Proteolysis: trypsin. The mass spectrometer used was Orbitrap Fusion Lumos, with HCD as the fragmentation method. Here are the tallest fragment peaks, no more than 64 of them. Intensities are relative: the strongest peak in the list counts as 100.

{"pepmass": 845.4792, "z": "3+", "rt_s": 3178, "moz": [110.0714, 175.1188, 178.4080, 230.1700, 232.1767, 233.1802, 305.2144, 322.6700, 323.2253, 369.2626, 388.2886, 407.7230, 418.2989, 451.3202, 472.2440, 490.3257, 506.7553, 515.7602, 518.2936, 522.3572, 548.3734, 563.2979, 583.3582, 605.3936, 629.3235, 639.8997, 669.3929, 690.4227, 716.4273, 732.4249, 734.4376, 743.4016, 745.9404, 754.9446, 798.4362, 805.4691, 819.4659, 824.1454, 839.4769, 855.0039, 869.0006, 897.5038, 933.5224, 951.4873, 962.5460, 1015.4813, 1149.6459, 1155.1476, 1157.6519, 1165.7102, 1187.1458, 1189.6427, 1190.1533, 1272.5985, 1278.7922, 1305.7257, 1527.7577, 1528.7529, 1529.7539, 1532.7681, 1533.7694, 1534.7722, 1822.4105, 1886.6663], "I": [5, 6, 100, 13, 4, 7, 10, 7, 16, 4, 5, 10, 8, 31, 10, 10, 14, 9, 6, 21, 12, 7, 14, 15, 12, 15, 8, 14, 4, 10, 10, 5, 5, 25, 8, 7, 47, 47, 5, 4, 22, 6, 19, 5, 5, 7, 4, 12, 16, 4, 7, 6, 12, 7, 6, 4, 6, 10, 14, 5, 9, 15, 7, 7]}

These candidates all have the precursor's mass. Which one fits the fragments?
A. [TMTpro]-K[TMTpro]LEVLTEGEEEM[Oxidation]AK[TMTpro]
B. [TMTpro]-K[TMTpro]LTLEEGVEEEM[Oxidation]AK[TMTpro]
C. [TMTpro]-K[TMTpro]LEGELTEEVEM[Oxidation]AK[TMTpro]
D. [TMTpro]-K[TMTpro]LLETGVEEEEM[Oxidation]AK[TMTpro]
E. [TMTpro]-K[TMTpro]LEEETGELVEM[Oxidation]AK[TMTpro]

Final answer: C, [TMTpro]-K[TMTpro]LEGELTEEVEM[Oxidation]AK[TMTpro].

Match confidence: firm, 99%
Fragment matches:
* 305.21 = whole tag
* 369.26 = b1^2+
* 451.32 = y1
* 490.33 = b3^2+
* 522.36 = y2
* 583.36 = b5^2+
* 605.39 = y3-CH4SO
* 639.90 = b6^2+
* 669.39 = y3
* 690.42 = b7^2+
* 734.44 = y4-CH4SO
* 745.94 = b8-H2O^2+
* 754.94 = b8^2+
* 798.44 = y4
* 819.47 = b9^2+
* 824.15 = p-CH4SO^3+
* 839.48 = p-H2O^3+
* 869.00 = b10^2+
* 897.50 = y5
* 933.52 = b11^2+
* 962.55 = y6-CH4SO
* 1165.71 = b5
* 1278.79 = b6
* 1305.73 = y9-CH4SO